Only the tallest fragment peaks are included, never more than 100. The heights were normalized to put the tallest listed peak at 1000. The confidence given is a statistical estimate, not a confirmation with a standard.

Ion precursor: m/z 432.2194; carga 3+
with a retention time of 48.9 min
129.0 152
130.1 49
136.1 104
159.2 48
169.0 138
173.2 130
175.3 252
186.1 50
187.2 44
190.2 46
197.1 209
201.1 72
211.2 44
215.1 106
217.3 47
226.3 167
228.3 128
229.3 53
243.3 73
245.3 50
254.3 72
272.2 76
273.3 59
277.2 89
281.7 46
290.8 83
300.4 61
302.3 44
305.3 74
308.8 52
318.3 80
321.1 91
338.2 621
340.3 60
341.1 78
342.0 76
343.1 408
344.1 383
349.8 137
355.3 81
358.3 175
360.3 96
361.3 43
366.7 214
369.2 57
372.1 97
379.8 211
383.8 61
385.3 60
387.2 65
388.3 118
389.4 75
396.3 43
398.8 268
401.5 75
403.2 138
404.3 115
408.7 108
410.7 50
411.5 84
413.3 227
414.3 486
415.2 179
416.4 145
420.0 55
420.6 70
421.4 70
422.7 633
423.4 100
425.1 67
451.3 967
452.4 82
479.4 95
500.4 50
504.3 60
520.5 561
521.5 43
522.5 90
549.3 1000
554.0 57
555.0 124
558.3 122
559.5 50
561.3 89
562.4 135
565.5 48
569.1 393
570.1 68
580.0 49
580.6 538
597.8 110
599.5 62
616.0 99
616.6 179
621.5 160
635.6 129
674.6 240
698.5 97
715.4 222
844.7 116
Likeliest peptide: WK[Carbamidomethyl]EDVELYR
Assignment confidence: leaning, 70%
Next best: [Carbamidomethyl]-WKEDVELYR (doubtful, 15%); other (doubtful, 15%)
Protein: Apolipoprotein A-I (Apoa1, Q00623); Location: 131-139; Neutral mass: 1293.636 Da
Ion assignments (best match):
136.1 imm Y
175.3 y1
290.8 y4²⁺
308.8 b4²⁺
338.2 y2
340.3 y5²⁺
355.3 b2-NH3
358.3 b5²⁺
372.1 b2
422.7 b6²⁺
451.3 y3
452.4 y3 M+1
479.4 b7²⁺
555.0 y8²⁺
580.6 y4
715.4 b5

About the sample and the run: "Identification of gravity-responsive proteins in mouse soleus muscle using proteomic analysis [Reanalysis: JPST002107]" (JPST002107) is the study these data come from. The sample originates from Mus musculus. Sample conditions: strain: C57BL/6J; material: soleus muscle; treatment: spaceflight. Digestion: trypsin. These spectra were measured on LTQ Orbitrap Elite. MS2 resolution: low (0.5 m/z tolerance).